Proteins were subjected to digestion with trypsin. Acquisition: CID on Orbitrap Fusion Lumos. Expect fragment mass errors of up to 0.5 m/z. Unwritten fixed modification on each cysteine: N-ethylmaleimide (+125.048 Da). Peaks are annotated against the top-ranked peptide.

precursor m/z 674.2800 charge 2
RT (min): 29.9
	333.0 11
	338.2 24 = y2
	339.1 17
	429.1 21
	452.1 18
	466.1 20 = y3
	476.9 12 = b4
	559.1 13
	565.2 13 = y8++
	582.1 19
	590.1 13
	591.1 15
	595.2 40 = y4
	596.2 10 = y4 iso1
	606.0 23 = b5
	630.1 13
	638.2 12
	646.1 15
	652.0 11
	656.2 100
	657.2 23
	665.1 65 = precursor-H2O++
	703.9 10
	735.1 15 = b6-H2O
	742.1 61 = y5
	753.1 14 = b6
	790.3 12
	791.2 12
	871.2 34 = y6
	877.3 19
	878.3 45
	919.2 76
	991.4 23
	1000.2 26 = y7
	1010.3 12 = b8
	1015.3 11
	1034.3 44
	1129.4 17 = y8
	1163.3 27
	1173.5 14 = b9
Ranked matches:
- MSEEEFEQYR - confident
Modifications: none; Chemical formula: C57H82N14O22S; Calculated monoisotopic mass: 1346.5449 Da; Backbone bonds with an ion: 8 of 9; Neutral mass: 1346.545 Da; Order not shown by the fragments: M1-S2